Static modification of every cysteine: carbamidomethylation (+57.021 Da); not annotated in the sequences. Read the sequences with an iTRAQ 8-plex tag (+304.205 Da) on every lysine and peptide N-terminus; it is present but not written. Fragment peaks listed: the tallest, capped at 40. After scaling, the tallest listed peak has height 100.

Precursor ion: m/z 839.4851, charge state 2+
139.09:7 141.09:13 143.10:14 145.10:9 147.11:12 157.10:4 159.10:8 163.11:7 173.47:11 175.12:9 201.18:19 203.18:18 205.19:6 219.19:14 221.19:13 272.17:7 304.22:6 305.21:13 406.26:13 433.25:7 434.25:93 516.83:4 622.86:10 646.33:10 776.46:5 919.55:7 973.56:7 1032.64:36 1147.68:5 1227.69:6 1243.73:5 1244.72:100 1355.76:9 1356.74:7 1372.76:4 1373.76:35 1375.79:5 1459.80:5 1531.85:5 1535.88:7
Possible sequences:
1. EPDLSQKPR | confident
PTMs: only the fixed ones
Molecular formula: C59[13C]14H124N20[15N]2O22
Share of listed intensity explained: 52%
Cleavages seen: 6 of 8
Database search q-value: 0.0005
Neutral mass: 1676.956 Da
What each peak is: y8 = 1244.72; b1 = 434.25; y6 = 1032.64; a1 = 406.26; b3 = 646.33; y8(2+) = 622.86; y1 = 175.12; y2 = 272.17; y5 = 919.55; y8-NH3 = 1227.69; y7 = 1147.68; y6(2+) = 516.83

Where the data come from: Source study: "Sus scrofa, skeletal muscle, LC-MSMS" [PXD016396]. Species of origin: Sus scrofa domesticus. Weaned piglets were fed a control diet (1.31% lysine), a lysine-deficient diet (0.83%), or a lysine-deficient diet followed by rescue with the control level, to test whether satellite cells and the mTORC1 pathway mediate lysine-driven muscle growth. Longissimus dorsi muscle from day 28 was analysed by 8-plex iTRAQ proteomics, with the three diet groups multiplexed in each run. The sample: run type: fraction series; strain: Duroc x Landrace x Large White crossbred; material: longissimus dorsi skeletal muscle; multiplexed diets: control (1.31% lysine), lysine deficiency (0.83% lysine), lysine rescue, pooled reference; fraction: 10. The peptides result from digestion with trypsin. Instrument used: Orbitrap Fusion. Fragmentation used: HCD.